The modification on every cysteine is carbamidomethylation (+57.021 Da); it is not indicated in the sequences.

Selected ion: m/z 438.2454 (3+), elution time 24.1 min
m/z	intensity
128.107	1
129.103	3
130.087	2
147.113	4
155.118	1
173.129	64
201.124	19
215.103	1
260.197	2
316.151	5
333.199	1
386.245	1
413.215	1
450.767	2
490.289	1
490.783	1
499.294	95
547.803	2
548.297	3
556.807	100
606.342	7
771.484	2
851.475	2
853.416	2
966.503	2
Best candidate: TVDPEQARGVLK
How sure: 0.99
Other contenders: n/a
Mods: none
Precursor mass error: -0.2 ppm
Share of listed intensity explained: 97%
Bonds covered: 7 of 11
Measured neutral mass: 1311.714 Da
What each peak is: y10^2 556.807, y9^2 499.294, a2 173.129, b2 201.124, y11^2 606.342, b3 316.151, y1 147.113, y1-H2O 129.103, y10-NH3^2 548.297, y2 260.197, y10-H2O^2 547.803, y8^2 450.767, y1-NH3 130.087, y7 771.484, y9-NH3^2 490.783, y9^3 333.199, y9-H2O^2 490.289, y7^2 386.245, internal-VD 215.103

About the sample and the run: Experimental condition: run type: standard. Spectra were acquired by HCD fragmentation. No biological sample was used; the peptides were synthesised.